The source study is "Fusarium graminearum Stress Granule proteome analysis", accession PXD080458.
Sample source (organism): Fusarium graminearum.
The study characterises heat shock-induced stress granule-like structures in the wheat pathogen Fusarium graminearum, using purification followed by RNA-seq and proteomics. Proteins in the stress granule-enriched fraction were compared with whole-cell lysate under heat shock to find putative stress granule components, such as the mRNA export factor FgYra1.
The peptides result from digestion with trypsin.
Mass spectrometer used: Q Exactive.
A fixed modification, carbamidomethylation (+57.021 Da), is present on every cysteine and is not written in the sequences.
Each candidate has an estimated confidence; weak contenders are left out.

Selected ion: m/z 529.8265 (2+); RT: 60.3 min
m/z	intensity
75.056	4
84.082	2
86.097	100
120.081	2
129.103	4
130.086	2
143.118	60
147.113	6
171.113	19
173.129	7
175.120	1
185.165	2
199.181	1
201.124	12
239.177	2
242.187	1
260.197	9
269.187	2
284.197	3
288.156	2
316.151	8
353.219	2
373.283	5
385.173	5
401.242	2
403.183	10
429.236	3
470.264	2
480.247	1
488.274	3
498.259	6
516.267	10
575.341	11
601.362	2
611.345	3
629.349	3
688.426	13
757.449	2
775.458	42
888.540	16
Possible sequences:
- GIISLSDILK (99%)
PTMs: none | Chemical formula: C48H87N11O15 | Mass error: +0.1 ppm | Share of listed intensity explained: 87% | Protein: CBS domain-containing protein (FUG_LOCUS237190, A0A4U9ER73) | Position in protein: 493-502
Ions assigned:
m/z 84.082: immonium K-NH3
m/z 86.097: immonium L/I
m/z 129.103: y1-H2O
m/z 130.086: y1-NH3
m/z 143.118: a2
m/z 147.113: y1
m/z 171.113: b2
m/z 173.129: IS-CO internal
m/z 201.124: IS internal
m/z 242.187: y2-H2O
m/z 260.197: y2
m/z 284.197: b3
m/z 288.156: SLS internal
m/z 316.151: LSD internal
m/z 353.219: b4-H2O
m/z 373.283: y3
m/z 401.242: ISLS internal
m/z 403.183: SLSD internal
m/z 429.236: LSDI internal
m/z 575.341: y5
m/z 688.426: y6
m/z 757.449: y7-H2O
m/z 775.458: y7
m/z 888.540: y8